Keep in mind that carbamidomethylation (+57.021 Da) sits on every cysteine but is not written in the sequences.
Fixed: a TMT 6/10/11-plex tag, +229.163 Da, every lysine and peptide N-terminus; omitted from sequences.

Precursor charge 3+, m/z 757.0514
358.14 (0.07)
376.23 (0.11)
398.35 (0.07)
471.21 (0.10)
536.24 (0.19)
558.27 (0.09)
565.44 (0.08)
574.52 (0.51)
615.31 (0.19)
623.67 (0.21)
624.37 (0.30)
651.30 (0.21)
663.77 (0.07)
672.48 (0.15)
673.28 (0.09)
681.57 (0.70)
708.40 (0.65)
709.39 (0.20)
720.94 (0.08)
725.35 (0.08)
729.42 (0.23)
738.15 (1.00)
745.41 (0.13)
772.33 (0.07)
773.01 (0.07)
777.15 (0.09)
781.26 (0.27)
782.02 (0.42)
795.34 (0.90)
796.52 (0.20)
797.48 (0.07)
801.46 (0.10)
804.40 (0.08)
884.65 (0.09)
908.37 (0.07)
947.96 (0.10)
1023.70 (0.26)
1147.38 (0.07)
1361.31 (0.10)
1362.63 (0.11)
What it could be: {"QLSSGTTNEVDISGDCK": "very high"}
Modifications: only the fixed ones; Calculated monoisotopic mass: 2268.1309 Da; Mass error: +0.6 ppm; Intensity explained: 71%; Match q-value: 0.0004; From protein: Microsomal triglyceride transfer protein large subunit (Mttp, O08601); Species: Mus musculus; Observed mass: 2268.132 Da; Cleavage: one end was not made by the enzyme; Order not shown by the fragments: S4-E9
Fragment annotation: b1+ (358.14); y1+ (376.23); y5++ (398.35); b2+ (471.21); y2+ (536.24); b3+ (558.27); b9-H2O++ (565.44); b9++ (574.52); b10-H2O++ or b10-NH3++ (615.31); b10++ (623.67); y3+ (651.30); b11-H2O++ (672.48); b11++ (681.57); y4+ (708.40); y4+ M+1 (709.39); y11-NH3++ or y11-H2O++ (725.35); b12++ (738.15); b13-H2O++ (772.33); b13++ (781.26); y5+ (795.34); y5+ M+1 (796.52); y6+ (908.37)

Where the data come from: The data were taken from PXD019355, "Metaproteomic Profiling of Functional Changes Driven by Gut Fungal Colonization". The sample was prepared from Mus musculus. Conditions of this sample: material: jejunal tissue. Protease used: trypsin. Instrument used: Orbitrap Fusion Lumos. Fragmentation used: CID. Low-resolution MS/MS; allow 0.5 m/z on fragment masses.